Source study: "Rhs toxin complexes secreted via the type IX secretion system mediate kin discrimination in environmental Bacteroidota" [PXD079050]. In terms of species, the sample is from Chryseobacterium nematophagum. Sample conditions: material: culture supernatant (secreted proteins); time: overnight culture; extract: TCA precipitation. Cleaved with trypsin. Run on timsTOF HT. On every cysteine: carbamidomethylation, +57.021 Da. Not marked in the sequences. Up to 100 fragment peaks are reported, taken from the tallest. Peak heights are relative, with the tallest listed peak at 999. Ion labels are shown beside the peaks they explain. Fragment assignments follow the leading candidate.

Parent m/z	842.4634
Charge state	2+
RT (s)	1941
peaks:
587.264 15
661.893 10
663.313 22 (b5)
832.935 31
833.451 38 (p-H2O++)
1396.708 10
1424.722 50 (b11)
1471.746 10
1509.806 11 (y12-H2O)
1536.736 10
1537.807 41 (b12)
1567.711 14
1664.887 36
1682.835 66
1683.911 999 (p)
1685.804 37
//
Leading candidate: RDIYDKYTQQILK (prob. 0.90)
Modifications: none
Molecular formula: C76H122N20O23
Monoisotopic mass: 1682.8992 Da
Matched intensity: 83%
Bond coverage: 3 of 12
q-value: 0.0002
Species: Chryseobacterium nematophagum
Measured neutral mass: 1682.912 Da